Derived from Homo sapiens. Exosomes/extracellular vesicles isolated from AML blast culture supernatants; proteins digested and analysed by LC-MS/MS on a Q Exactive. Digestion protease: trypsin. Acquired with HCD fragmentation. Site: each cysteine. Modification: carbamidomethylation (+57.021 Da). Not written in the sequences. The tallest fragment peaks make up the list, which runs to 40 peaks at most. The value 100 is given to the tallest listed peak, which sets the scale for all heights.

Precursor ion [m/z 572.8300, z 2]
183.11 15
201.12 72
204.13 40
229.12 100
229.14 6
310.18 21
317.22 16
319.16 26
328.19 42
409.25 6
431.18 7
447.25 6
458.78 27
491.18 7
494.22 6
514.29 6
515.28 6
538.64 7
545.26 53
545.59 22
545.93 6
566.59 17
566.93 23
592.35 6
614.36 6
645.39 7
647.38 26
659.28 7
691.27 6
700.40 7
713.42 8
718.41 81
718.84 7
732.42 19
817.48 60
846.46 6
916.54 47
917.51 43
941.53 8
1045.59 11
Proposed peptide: VEVVASLKN(deam)GK, probability 99%
Calculated mass: 1143.6499 Da
Error: -3.9 ppm
Share of listed intensity explained: 66%
Order not fixed by the main ion series: S6-L7, G10-K11
Fragment matches:
183.11 15 unassigned
201.12 72 a2
204.13 40 y2
229.12 100 b2
229.14 6 unassigned
310.18 21 b3-H2O
317.22 16 unassigned
319.16 26 y3
328.19 42 b3
409.25 6 y8²⁺
431.18 7 unassigned
447.25 6 y4
458.78 27 y9²⁺
491.18 7 unassigned
494.22 6 unassigned
514.29 6 y10-H2O²⁺
515.28 6 unassigned
538.64 7 unassigned
545.26 53 unassigned
545.59 22 unassigned
545.93 6 unassigned
566.59 17 unassigned
566.93 23 unassigned
592.35 6 unassigned
614.36 6 unassigned
645.39 7 unassigned
647.38 26 y6
659.28 7 unassigned
691.27 6 unassigned
700.40 7 y7-H2O
713.42 8 unassigned
718.41 81 y7
718.84 7 unassigned
732.42 19 unassigned
817.48 60 y8
846.46 6 unassigned
916.54 47 y9
917.51 43 unassigned
941.53 8 b9
1045.59 11 y10